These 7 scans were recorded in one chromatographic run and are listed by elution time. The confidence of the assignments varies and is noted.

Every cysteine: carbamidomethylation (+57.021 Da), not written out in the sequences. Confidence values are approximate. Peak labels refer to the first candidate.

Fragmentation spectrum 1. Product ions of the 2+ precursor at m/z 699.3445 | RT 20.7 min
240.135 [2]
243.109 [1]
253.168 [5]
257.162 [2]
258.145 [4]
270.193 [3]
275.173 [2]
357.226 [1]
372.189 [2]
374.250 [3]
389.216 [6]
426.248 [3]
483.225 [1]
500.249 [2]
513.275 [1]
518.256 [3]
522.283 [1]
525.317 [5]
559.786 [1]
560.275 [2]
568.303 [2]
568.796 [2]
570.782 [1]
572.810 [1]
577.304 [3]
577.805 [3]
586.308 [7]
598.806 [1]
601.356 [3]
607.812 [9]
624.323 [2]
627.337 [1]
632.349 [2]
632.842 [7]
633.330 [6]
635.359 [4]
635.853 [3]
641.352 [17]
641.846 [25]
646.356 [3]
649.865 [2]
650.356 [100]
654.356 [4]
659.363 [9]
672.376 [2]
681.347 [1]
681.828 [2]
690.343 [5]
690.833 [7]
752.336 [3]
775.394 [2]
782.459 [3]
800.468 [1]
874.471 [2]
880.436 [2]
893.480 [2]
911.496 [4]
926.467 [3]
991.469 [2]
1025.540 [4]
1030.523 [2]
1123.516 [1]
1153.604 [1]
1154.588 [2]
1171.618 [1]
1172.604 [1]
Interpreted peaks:
275.173 → y2 +QK
389.216 → y3 +N
518.256 → y4 +E
646.356 → y5 +K
775.394 → y6 +E
874.471 → y7 +V
270.193 → b2 +IR
357.226 → b3 +S
752.336 → b6 +S(ph)VE
880.436 → b7 +K
1123.516 → b9 +EN
257.162 → y2-H2O
258.145 → y2-NH3
372.189 → y3-NH3
500.249 → y4-H2O
1030.523 → y9-H3PO4
253.168 → b2-NH3
426.248 → b4-H3PO4
525.317 → b5-H3PO4
654.356 → b6-H3PO4
782.459 → b7-H3PO4
911.496 → b8-H3PO4
991.469 → b8-H2O
1025.540 → b9-H3PO4
513.275 → b9-H3PO4++
1153.604 → b10-H3PO4
577.304 → b10-H3PO4++
650.356 → prec-H3PO4++
690.343 → prec-H2O++
690.833 → prec-NH3++
243.109 → int(NQ)
577.805 → b10-H3PO4++ 13C
Assignment: IRSS(ph)VEKENQK (good)
Calculated monoisotopic mass: 1396.6712 Da; Precursor mass error: +2.4 ppm; Protein match: Peptidyl-prolyl cis-trans isomerase G (PPIG, Q13427); Species: Homo sapiens; Neutral mass: 1396.674 Da; Residues the ladder does not order: I1-R2, Q10-K11

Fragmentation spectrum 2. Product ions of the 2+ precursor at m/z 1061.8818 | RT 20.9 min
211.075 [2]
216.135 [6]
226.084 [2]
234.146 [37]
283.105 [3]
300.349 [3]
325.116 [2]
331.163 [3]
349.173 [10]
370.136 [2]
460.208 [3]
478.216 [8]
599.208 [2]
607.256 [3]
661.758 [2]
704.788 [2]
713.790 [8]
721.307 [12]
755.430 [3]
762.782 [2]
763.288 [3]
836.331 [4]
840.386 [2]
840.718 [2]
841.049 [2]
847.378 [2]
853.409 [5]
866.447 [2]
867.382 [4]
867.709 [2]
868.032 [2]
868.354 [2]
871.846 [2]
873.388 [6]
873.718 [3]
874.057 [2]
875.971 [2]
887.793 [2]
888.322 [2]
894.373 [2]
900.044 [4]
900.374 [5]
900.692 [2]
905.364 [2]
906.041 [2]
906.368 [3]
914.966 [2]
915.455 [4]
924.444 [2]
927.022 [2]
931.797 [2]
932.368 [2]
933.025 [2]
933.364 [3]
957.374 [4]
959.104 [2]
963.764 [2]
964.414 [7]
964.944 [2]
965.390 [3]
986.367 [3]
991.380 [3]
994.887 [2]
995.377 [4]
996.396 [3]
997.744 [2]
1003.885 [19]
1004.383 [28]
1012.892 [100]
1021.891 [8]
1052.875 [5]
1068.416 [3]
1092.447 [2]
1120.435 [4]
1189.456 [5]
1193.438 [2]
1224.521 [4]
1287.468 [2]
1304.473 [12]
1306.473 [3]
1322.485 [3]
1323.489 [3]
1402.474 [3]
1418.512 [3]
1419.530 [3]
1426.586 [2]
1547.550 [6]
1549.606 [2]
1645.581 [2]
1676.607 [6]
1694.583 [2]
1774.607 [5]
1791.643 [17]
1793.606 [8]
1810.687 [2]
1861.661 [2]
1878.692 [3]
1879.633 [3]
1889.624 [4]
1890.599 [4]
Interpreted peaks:
234.146 → y2 +SK
349.173 → y3 +D
478.216 → y4 +E
607.256 → y5 +E
721.307 → y6 +N
836.331 → y7 +D
1322.485 → y10 +RYS(ph)
661.758 → y10++
762.782 → y12++ +SD
226.084 → b2 +(pyro)-QN
283.105 → b3 +G
370.136 → b4 +S
599.208 → b6 +ND
957.374 → b9 +SDR
1120.435 → b10 +Y
1402.474 → b12 +S(ph)D
1774.607 → b15 +NEE
887.793 → b15++
1889.624 → b16 +D
216.135 → y2-H2O
331.163 → y3-H2O
460.208 → y4-H2O
905.364 → y8-H3PO4
1068.416 → y9-H3PO4
1224.521 → y10-H3PO4
1419.530 → y11-H2O
1426.586 → y12-H3PO4
713.790 → y12-H3PO4++
871.846 → y15-H3PO4++
1189.456 → b11-H3PO4
1304.473 → b12-H3PO4
1418.512 → b13-H3PO4
1547.550 → b14-H3PO4
1676.607 → b15-H3PO4
1791.643 → b16-H3PO4
1878.692 → b17-H3PO4
1092.447 → a10
1012.892 → prec-H3PO4++
1052.875 → prec-H2O++
763.288 → y12++ 13C
1323.489 → y10 13C
Assignment: (pyro)-QNGSNDSDRYS(ph)DNEEDSK (firm)
Calculated monoisotopic mass: 2121.7396 Da; Precursor mass error: +4.4 ppm; Protein match: Lamina-associated polypeptide 2, isoforms beta/gamma (TMPO, P42167); Species: Homo sapiens; Neutral mass: 2121.749 Da; Residues the ladder does not order: Q1-N2, N5-D6, S7-D8, S17-K18

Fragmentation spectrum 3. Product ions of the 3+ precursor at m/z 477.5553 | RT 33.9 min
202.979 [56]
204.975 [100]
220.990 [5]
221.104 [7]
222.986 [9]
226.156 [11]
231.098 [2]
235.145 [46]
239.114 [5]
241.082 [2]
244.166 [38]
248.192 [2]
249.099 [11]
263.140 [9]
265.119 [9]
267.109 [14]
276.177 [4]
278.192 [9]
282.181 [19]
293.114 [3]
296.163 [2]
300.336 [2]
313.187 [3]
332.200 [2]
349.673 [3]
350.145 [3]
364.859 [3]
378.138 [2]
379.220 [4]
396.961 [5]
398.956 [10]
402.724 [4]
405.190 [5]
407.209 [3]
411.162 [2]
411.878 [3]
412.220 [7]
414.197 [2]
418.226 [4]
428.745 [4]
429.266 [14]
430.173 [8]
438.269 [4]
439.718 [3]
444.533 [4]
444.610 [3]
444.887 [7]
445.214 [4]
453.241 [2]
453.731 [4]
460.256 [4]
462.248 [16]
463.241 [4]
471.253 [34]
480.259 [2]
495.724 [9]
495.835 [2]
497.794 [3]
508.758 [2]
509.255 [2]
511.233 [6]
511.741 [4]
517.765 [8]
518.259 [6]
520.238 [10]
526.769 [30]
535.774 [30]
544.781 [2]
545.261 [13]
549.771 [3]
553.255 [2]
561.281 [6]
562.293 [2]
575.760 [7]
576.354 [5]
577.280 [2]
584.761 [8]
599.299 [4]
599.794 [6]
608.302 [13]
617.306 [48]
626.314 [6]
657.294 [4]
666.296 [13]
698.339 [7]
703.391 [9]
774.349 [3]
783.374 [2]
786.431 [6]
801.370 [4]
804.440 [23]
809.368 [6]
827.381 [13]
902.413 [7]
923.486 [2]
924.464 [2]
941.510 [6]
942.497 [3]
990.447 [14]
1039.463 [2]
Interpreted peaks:
244.166 → y2 +PK
411.162 → y3 +S(ph)
801.370 → y6 +SRF
902.413 → y7 +T
1039.463 → y8 +H
520.238 → y8++
584.761 → y9++ +E
666.296 → y10++ +Y
444.533 → y10+++
263.140 → b2 +VY
265.119 → b4++ +EH
226.156 → y2-H2O
313.187 → y3-H3PO4
460.256 → y4-H3PO4
703.391 → y6-H3PO4
804.440 → y7-H3PO4
402.724 → y7-H3PO4++
941.510 → y8-H3PO4
471.253 → y8-H3PO4++
535.774 → y9-H3PO4++
575.760 → y9-H2O++
617.306 → y10-H3PO4++
657.294 → y10-H2O++
511.233 → b4-H2O
545.261 → b9-H3PO4++
235.145 → a2
444.887 → prec-H3PO4+++
430.173 → int(YEH)
Assignment: VYEHTSRFS(ph)PK (firm)
Calculated monoisotopic mass: 1429.6391 Da; Precursor mass error: +3.4 ppm; Protein match: Transcriptional regulator ATRX (ATRX, P46100); Species: Homo sapiens; Neutral mass: 1429.644 Da; Residues the ladder does not order: S6-F8, P10-K11

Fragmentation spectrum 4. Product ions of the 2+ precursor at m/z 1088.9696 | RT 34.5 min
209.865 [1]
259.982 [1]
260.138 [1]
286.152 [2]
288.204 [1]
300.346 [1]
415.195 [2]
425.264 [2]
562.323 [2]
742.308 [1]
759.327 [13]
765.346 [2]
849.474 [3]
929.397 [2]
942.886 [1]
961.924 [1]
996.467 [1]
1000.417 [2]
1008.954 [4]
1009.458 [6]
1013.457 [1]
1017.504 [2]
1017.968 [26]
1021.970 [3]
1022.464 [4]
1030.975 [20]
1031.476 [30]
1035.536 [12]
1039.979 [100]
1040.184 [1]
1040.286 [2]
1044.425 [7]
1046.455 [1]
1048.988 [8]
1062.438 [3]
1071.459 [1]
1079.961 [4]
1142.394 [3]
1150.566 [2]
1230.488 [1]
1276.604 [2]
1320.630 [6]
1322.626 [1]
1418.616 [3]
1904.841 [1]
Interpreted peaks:
288.204 → y2 +IR
425.264 → y3 +H
562.323 → y4 +H
849.474 → y7 +SVT
1035.536 → y9 +GE
1150.566 → y10 +D
1418.616 → y12 +TS(ph)
286.152 → b2 +RE
415.195 → b3 +E
759.327 → b6 +QTD
1142.394 → b9 +TS(ph)D
1320.630 → y12-H3PO4
961.924 → y17-H3PO4++
742.308 → b6-NH3
929.397 → b8-H3PO4
1044.425 → b9-H3PO4
1230.488 → b11-H3PO4
1904.841 → b17-H3PO4
1039.979 → prec-H3PO4++
1079.961 → prec-H2O++
Assignment: REEQTDTS(ph)DGESVTHHIR (fair); or REEQTDT(ph)SDGESVTHHIR (speculative)
Same sequence; the site is what is uncertain.
Protein match: Guanine nucleotide-binding protein-like 1 (GNL1, P36915); Species: Homo sapiens; Neutral mass: 2175.925 Da

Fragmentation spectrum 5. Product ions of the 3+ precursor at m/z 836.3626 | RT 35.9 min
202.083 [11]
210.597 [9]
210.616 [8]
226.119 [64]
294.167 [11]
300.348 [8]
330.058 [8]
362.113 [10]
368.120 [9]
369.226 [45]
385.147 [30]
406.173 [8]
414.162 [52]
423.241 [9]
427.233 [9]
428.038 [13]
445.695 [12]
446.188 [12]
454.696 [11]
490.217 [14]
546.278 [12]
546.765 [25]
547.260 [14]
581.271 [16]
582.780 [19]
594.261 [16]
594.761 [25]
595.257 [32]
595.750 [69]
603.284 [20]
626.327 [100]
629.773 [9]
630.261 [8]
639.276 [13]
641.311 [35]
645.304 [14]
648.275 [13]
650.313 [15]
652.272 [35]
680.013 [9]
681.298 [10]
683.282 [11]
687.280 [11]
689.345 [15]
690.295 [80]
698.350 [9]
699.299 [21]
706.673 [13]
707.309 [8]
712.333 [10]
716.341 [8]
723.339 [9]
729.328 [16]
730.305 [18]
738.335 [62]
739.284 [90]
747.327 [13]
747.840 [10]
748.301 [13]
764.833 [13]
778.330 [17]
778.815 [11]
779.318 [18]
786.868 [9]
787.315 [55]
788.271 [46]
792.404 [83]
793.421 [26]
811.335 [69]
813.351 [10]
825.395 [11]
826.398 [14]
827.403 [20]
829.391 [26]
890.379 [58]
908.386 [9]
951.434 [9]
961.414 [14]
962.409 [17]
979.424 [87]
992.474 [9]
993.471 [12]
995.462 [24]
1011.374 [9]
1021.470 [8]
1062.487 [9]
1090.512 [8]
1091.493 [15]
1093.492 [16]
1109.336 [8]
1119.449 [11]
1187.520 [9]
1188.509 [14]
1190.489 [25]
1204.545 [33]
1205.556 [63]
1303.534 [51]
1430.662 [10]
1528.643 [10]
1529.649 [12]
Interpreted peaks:
626.327 → y5
890.379 → y7 +PS(ph)
445.695 → y7++
1119.449 → y10 +GGD
1303.534 → y12 +PS
652.272 → y12++
1528.643 → y14 +PQ
764.833 → y14++
202.083 → b3 +GSG
683.282 → b7
811.335 → b8 +Q
406.173 → b8++
908.386 → b9 +P
454.696 → b9++
979.424 → b10 +A
490.217 → b10++
1204.545 → b12 +PQ
792.404 → y7-H3PO4
1021.470 → y10-H3PO4
1205.556 → y12-H3PO4
603.284 → y12-H3PO4++
1430.662 → y14-H3PO4
992.474 → y19-H3PO4++
446.188 → b9-NH3++
961.414 → b10-H2O
962.409 → b10-NH3
1187.520 → b12-NH3
594.261 → b12-NH3++
951.434 → a10
362.113 → int(PS(ph)P)
414.162 → int(PSGGD)
1529.649 → y14 13C
Assignment: GSGHSQEQPAPQPSGGDPS(ph)PPQER (good)
Calculated monoisotopic mass: 2506.0510 Da; Precursor mass error: +6.0 ppm; Protein match: Caskin-2 (CASKIN2, Q8WXE0); Species: Homo sapiens; Neutral mass: 2506.066 Da; Residues the ladder does not order: G1-G3, H4-E7, P11-Q12, P13-S14, G15-D17, P18-S19, P20-R24

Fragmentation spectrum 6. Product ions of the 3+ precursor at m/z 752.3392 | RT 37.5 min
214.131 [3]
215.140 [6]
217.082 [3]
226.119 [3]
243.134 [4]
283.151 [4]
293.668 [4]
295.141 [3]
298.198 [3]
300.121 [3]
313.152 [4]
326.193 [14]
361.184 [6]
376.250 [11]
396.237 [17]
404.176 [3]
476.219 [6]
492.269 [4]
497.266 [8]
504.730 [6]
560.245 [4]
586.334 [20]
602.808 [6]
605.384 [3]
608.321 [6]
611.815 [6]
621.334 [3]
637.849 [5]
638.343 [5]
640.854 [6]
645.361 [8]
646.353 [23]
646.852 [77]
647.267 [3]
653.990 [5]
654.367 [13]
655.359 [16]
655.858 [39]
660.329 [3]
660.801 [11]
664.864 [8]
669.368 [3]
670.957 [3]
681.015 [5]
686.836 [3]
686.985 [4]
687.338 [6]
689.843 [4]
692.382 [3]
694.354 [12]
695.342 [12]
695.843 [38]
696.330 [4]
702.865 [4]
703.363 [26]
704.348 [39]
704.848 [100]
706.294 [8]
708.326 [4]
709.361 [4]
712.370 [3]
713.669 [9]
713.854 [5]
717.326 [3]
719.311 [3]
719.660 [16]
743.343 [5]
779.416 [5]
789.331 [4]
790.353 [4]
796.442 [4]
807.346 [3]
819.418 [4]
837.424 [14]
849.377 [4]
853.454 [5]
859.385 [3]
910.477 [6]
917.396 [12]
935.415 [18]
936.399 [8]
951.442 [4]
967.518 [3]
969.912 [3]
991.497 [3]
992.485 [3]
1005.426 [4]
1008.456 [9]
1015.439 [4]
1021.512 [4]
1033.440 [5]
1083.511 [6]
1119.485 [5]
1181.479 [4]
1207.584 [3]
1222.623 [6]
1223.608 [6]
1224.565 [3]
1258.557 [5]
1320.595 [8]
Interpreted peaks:
361.184 → y3 +GER
586.334 → y5 +PK
293.668 → y5++
951.442 → y8 +PST(ph)
476.219 → y8++
1008.456 → y9 +G
504.730 → y9++
1320.595 → y12 +PSQ
660.801 → y12++
214.131 → b2 +RG
706.294 → b6
807.346 → b7 +T
404.176 → b7++
935.415 → b8 +Q
1119.485 → b10 +PS
560.245 → b10++
669.368 → y6-H3PO4
853.454 → y8-H3PO4
910.477 → y9-H3PO4
1222.623 → y12-H3PO4
611.815 → y12-H3PO4++
283.151 → b3-H3PO4
396.237 → b4-H3PO4
608.321 → b6-H3PO4
709.361 → b7-H3PO4
789.331 → b7-H2O
837.424 → b8-H3PO4
917.396 → b8-H2O
1015.439 → b9-NH3
1021.512 → b10-H3PO4
695.843 → b14-H3PO4++
295.141 → int(QPS-H2O)
313.152 → int(QPS)
Assignment: RGS(ph)LPDTQPSQGPST(ph)PKGER (good); or RGS(ph)LPDTQPSQGPS(ph)TPKGER (speculative)
Same sequence; the site is what is uncertain.
Calculated monoisotopic mass: 2253.9781 Da; Precursor mass error: +7.8 ppm; Protein match: Kinesin-like protein KIF18B (KIF18B, Q86Y91); Species: Homo sapiens; Neutral mass: 2253.996 Da; Residues the ladder does not order: R1-G2, S3-D6, P9-S10, P13-T15, P16-K17, G18-R20

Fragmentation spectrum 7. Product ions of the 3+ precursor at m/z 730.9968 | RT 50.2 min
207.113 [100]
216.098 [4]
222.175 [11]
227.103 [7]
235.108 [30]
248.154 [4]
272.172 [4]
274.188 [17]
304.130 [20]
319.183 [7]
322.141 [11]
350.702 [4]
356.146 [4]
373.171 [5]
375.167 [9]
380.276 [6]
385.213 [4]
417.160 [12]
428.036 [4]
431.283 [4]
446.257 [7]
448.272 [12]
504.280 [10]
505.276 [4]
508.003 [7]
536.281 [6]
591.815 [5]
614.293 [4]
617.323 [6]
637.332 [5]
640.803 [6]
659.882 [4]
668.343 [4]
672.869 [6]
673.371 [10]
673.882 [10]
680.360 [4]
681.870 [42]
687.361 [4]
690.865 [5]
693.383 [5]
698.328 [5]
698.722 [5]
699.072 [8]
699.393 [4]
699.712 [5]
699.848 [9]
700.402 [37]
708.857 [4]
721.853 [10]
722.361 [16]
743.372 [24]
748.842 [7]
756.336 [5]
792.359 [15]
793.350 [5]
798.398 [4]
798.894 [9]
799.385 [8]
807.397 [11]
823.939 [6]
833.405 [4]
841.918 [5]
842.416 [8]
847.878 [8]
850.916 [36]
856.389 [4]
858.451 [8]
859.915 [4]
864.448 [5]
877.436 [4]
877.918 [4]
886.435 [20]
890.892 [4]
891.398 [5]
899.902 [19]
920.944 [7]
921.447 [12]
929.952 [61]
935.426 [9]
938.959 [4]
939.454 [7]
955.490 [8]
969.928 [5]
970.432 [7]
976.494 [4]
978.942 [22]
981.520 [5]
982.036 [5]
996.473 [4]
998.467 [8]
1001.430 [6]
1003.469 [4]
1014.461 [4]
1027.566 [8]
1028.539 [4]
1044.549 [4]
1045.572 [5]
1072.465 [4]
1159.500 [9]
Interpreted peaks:
274.188 → y2 +VR
504.280 → y4 +TE
700.402 → y6 +PV
350.702 → y6++
640.803 → y11++
748.842 → y13++ +TD
792.359 → y14++ +S
856.389 → y15++ +Q
899.902 → y16++ +S
935.426 → y17++ +A
978.942 → y18++ +S
235.108 → b2 +SF
322.141 → b3 +S
591.815 → y11-H3PO4++
699.848 → y13-H3PO4++
743.372 → y14-H3PO4++
807.397 → y15-H3PO4++
847.878 → y15-NH3++
850.916 → y16-H3PO4++
890.892 → y16-H2O++
891.398 → y16-NH3++
886.435 → y17-H3PO4++
929.952 → y18-H3PO4++
969.928 → y18-H2O++
970.432 → y18-NH3++
304.130 → b3-H2O
375.167 → b4-H2O
207.113 → a2
216.098 → int(SQ)
Assignment: SFSASQSTDREGAS(ph)PVTEVR (firm)
Calculated monoisotopic mass: 2189.9590 Da; Precursor mass error: +4.4 ppm; Protein match: Zinc finger and BTB domain-containing protein 21 (ZBTB21, Q9ULJ3); Species: Homo sapiens; Neutral mass: 2189.969 Da; Residues the ladder does not order: S1-F2, T8-D9, R10-S14, P15-V16, T17-E18, V19-R20

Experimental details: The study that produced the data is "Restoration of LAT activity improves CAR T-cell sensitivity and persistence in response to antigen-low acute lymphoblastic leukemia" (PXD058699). The sample was sourced from Homo sapiens. Sample details: strain: Jurkat (CD22BBz CAR clone) co-incubated with NALM6; material: cells; time: 15 min co-incubation; extract: phosphopeptides (TiO2 and Fe-NTA enrichment); fraction: high pH fraction 11. Enzymatic digestion was performed using trypsin. The fragmentation method was HCD, and the measurements were made on Q Exactive HF-X.